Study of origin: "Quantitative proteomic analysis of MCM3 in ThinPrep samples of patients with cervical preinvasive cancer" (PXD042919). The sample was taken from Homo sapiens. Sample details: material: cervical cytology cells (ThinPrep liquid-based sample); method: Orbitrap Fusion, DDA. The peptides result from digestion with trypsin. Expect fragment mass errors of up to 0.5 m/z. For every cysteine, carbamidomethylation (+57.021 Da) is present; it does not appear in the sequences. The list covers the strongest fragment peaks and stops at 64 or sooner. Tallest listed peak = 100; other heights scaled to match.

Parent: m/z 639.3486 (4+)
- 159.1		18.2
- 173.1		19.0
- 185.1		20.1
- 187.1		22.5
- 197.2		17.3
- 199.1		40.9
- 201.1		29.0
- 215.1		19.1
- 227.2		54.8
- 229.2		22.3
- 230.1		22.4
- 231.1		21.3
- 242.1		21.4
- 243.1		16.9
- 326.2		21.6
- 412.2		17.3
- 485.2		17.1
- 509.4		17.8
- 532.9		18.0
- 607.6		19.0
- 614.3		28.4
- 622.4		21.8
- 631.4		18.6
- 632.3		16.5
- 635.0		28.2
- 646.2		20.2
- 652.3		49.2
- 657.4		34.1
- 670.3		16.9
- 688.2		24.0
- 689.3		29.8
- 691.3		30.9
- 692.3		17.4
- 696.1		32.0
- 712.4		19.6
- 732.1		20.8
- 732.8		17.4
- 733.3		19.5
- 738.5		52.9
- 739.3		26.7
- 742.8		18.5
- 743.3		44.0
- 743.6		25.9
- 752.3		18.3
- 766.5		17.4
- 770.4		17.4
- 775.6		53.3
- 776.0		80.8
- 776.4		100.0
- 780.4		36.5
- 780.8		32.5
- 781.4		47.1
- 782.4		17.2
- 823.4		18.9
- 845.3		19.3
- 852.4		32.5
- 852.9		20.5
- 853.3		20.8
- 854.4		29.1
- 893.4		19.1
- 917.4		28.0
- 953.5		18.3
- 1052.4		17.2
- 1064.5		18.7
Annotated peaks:
| m/z | ion |
|---|---|
| 652.3 | y5 |
| 780.4 | y6 |
| 917.4 | y7 |
| 1064.5 | y8 |
| 532.9 | y8^2 |
| 696.1 | y11^2 |
| 752.3 | y12^2 |
| 781.4 | y13^2 |
| 852.4 | y14^2 |
| 776.0 | y19^3 |
| 230.1 | b2 |
| 326.2 | b3-NH3 |
| 823.4 | a7 |
| 738.5 | b6 or y18^3 |
Rank 1: TKLEEHLE(+14.02)GIVNIFHQYSVRK (0.60); alternatively TKLE(+14.02)EHLEGIVNIFHQYSVRK (0.15); alternatively TKLEE(+14.02)HLEGIVNIFHQYSVRK (0.15); alternatively something unlisted (0.10)